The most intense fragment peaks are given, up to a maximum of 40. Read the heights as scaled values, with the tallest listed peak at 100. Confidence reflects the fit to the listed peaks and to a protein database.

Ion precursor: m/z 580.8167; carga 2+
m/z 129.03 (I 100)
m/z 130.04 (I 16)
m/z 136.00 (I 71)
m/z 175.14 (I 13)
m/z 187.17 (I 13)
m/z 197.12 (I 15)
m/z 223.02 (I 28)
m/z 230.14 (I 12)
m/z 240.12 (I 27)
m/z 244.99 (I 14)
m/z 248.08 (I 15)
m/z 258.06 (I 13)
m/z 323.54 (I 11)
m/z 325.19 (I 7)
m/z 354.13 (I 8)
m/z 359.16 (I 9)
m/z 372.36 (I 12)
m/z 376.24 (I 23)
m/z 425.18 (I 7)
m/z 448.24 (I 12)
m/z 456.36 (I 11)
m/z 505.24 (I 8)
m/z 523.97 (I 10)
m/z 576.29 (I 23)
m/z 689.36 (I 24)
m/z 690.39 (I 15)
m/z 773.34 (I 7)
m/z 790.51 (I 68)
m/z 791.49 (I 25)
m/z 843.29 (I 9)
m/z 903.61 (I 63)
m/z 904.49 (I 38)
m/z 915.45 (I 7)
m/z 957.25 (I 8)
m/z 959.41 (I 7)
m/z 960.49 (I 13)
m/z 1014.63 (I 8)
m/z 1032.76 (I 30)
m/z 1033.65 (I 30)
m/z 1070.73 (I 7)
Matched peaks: {"y1 +R": 175.14, "y3 +NS": 376.24, "y4 +E": 505.24, "y5 +A": 576.29, "y6 +L": 689.36, "y7 +T": 790.51, "y8 +I": 903.61, "y9 +E": 1032.76, "b2 +KE": 258.06, "y3-17": 359.16, "y7-17": 773.34, "y9-18": 1014.63, "b2-18": 240.12, "b3-17": 354.13, "a2": 230.14, "y7 M+1": 791.49, "y8 M+1": 904.49}
Possible peptides:
  KEITLAENSR (confidence 99%)
Elemental formula: C48H85N15O18
Monoisotopic mass: 1159.6197 Da
Cleavages seen: 8 of 9
Organism: Danio rerio
Neutral mass: 1159.619 Da
Order taken from the database: N8-S9

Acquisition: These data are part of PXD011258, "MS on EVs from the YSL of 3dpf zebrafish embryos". Organism: Danio rerio. The protease used was trypsin. Spectra were acquired by HCD fragmentation; the instrument was LTQ Orbitrap. MS2 resolution: low (0.5 m/z tolerance).